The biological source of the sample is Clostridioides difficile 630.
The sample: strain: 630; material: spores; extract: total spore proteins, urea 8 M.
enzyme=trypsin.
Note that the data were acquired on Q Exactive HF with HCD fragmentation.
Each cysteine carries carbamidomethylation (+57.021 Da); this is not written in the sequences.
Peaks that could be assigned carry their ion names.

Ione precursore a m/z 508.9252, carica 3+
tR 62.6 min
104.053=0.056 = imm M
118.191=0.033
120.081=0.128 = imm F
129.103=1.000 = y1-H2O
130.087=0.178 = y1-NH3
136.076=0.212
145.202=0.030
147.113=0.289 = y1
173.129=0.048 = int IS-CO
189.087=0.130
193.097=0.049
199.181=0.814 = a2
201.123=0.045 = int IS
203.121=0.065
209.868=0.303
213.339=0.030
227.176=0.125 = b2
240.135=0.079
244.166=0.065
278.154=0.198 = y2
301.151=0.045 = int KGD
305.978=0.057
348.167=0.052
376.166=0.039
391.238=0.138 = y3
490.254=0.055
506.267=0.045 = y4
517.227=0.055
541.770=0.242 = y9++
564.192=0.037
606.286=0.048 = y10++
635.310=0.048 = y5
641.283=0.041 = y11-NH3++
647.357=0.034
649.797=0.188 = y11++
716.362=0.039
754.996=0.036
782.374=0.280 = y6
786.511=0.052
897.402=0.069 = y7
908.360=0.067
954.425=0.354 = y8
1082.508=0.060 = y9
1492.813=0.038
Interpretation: LISEKGDFEDIMK (prob. 99%)
PTMs: none | Precursor mass error: -0.2 ppm | Matched intensity: 74% | Cleavages seen: 11 of 12 | Protein: Oxidoreductase (CD630_16230, Q186H7) | Taxon: Clostridioides difficile | Precursor neutral mass: 1523.754 Da | Stretches of unproven order: none